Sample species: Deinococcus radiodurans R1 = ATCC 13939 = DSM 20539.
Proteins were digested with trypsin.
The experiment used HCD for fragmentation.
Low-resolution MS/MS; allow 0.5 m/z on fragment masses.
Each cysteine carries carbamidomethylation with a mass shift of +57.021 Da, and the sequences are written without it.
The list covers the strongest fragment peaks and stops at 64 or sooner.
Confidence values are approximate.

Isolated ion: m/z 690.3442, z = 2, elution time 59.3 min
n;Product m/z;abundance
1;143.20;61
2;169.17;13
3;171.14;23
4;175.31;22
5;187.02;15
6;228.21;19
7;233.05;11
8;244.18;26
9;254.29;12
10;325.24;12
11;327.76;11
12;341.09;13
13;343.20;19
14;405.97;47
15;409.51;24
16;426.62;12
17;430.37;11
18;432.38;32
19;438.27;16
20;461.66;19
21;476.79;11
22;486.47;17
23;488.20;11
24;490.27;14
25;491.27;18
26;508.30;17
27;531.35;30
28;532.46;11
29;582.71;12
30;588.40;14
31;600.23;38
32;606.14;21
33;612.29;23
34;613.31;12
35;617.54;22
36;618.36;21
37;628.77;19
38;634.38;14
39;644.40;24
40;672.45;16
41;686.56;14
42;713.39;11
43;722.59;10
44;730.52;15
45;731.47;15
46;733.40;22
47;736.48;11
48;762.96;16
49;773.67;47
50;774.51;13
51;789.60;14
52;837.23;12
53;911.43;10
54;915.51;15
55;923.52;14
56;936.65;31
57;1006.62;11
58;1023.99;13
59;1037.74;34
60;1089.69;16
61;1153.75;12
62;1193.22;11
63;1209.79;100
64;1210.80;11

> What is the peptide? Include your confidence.
AVGDTYEIVAGER (99%)

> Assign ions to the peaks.
175.31: y1 +R | 432.38: y4 +AGE | 531.35: y5 +V | 644.40: y6 +I | 773.67: y7 +E | 936.65: y8 +Y | 1037.74: y9 +T | 1209.79: y11 +GD | 171.14: b2 +AV | 228.21: b3 +G | 343.20: b4 +D | 736.48: b7 +TYE | 325.24: b4-H2O | 143.20: a2 | 532.46: y5 iso1 | 774.51: y7 iso1 | 1210.80: y11 iso1

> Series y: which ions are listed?
y1, y4, y5, y6, y7, y8, y9 and y11.

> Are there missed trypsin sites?
Missed cleavages: none.

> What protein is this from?
Probable plasmid-partitioning protein ParB (DR_B0002, Q9RZV8), residues 70 to 82.

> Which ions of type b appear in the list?
b2, b3, b4 and b7.